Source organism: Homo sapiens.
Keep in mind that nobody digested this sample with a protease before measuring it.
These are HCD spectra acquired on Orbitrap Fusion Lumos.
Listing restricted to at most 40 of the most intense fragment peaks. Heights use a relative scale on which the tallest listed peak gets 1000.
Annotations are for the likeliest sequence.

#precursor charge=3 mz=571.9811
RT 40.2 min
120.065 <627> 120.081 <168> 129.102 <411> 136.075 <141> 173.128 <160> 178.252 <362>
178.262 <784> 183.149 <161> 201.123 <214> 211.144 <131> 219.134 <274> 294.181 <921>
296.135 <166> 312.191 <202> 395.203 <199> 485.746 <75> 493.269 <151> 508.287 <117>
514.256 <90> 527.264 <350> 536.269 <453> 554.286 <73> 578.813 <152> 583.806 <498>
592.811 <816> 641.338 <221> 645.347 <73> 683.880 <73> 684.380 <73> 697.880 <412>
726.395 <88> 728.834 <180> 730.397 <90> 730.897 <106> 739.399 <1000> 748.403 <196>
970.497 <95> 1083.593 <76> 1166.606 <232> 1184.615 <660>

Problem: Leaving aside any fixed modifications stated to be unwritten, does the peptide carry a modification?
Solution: No modifications to list.

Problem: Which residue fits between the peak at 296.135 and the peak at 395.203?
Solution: It works out to 99.068, which fits valine (V) (residue mass 99.068).

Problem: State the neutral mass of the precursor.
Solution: Neutral mass = 3 × (m/z − 1.00728) = 1712.921 Da.

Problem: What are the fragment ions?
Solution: {"y1": 120.065, "y2": 219.134, "b3": 296.135, "b4": 395.203, "b5": 508.287, "b6": 645.347, "b9²⁺": 485.746, "b10²⁺": 536.269, "b11": 1184.615, "b11²⁺": 592.811, "b12²⁺": 641.338, "b13²⁺": 697.880, "b14²⁺": 748.403, "y2-H2O": 201.123, "b10-H2O²⁺": 527.264, "b11-H2O": 1166.606, "b11-H2O²⁺": 583.806, "b14-H2O²⁺": 739.399, "int(LP-CO)": 183.149, "int(LP)": 211.144, "int(TLP-H2O)": 294.181, "int(TLP)": 312.191}

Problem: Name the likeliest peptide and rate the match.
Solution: GTHVIHSTHTLPLTVT
Assignment confidence: near certain
Alternative assignments: none found